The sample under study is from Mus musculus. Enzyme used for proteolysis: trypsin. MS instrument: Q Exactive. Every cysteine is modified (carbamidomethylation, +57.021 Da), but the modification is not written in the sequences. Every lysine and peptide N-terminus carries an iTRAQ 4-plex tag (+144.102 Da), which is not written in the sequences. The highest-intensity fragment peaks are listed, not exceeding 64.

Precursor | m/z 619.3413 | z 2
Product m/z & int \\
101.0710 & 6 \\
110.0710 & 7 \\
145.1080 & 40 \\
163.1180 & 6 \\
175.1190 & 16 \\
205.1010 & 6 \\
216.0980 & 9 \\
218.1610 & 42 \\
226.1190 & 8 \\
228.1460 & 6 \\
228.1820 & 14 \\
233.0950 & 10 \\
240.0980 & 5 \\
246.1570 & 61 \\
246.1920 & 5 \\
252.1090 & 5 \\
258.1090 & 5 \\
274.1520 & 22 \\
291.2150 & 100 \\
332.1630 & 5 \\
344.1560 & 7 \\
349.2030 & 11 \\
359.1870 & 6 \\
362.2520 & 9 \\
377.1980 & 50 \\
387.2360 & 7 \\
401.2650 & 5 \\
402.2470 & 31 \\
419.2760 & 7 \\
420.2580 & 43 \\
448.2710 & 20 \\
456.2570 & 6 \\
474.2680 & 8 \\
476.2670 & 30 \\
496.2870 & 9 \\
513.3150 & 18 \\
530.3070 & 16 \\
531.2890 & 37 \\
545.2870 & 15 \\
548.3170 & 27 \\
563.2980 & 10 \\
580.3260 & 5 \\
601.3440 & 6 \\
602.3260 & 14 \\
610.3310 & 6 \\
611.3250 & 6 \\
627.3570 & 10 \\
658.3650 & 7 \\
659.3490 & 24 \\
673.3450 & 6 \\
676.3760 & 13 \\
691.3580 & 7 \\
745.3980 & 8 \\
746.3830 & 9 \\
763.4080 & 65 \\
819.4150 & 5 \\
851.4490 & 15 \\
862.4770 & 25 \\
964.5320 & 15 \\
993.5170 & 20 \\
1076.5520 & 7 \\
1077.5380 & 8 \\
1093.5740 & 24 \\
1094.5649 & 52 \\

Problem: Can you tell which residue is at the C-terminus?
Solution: R, arginine.

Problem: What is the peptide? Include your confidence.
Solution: EISHNPQIR [0.99]

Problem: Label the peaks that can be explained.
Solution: 101.0710 -> Q immonium; 110.0710 -> H immonium; 145.1080 -> tag ion; 175.1190 -> y1+; 246.1570 -> a1+; 274.1520 -> b1+; 387.2360 -> b2+; 456.2570 -> b3-H2O+; 474.2680 -> b3+; 496.2870 -> y4-NH3+; 513.3150 -> y4+; 610.3310 -> parent-H2O++; 611.3250 -> b4+; 627.3570 -> y5+; 851.4490 -> y7+; 964.5320 -> y8+

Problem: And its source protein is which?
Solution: Outer dynein arm-docking complex subunit 2 (Odad2, B2RY50), residues 513 to 521.

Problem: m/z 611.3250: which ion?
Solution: The signal at m/z 611.3250 corresponds to b4+, namely the first 4 residues (EISH), charge 1+.